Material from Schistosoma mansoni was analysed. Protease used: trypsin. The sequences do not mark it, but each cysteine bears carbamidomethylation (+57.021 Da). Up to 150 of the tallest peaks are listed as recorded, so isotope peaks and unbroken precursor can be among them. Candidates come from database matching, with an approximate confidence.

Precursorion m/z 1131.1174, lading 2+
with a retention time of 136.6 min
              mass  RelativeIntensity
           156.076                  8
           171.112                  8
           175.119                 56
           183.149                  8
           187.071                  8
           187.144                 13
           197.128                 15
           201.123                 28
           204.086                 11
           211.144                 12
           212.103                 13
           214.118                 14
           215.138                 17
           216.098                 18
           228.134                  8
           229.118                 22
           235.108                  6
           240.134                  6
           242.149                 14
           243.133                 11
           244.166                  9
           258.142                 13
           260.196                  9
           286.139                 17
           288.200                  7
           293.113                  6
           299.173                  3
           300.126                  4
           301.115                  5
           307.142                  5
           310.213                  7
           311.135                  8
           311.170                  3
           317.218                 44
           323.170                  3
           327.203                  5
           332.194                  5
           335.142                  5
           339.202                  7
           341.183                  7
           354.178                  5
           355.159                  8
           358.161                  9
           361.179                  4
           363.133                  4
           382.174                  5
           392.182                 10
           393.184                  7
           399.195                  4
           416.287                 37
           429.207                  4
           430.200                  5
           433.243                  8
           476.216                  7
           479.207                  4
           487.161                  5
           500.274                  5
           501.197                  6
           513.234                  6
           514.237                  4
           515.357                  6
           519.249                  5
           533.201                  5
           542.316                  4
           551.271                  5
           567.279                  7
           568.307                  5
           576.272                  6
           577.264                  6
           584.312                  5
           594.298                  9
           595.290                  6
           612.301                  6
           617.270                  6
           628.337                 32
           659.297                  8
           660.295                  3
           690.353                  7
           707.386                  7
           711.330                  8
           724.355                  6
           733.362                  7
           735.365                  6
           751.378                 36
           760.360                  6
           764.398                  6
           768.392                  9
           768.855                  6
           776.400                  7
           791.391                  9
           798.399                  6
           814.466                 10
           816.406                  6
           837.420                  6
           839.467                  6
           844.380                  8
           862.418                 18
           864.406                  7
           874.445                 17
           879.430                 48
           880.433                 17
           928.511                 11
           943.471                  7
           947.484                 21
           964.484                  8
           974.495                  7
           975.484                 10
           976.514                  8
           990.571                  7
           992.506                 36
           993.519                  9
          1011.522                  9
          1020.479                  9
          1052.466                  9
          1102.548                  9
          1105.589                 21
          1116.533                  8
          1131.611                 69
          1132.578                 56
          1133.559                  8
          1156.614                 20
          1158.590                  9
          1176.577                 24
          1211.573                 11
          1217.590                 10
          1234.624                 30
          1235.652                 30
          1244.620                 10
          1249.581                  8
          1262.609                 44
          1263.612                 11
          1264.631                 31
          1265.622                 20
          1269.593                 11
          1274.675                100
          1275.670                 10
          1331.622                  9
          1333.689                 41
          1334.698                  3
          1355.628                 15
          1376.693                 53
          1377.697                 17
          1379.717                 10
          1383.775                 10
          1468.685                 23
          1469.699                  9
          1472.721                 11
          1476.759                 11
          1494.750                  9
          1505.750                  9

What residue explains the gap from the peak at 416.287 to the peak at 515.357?
The spacing comes out at 99.070. That corresponds to valine (V), residue mass 99.068.

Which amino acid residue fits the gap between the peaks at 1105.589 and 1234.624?
That is a gap of 129.035, so it matches glutamate (E) (residue mass 129.043).

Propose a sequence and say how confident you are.
N(+0.98)GILTNHQIIEVNGQNVVGLK
Estimated probability: 0.98

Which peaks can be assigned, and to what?
260.196 [y2], 317.218 [y3], 416.287 [y4], 515.357 [y5], 814.466 [y8], 928.511 [y9], 1156.614 [y11], 286.139 [b3], 500.274 [b5], 751.378 [b7], 879.430 [b8], 992.506 [b9], 1105.589 [b10], 1234.624 [b11], 1333.689 [b12], 733.362 [b7-H2O], 862.418 [b8-NH3], 974.495 [b9-H2O], 975.484 [b9-NH3], 1217.590 [b11-NH3], 964.484 [b18-NH3 2+], 258.142 [a3], 300.126 [internal-NGQ], 399.195 [internal-VNGQ], 880.433 [b8 isotope], 1334.698 [b12 isotope]

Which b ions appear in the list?
b3, b5, b7, b8, b9, b10, b11 and b12.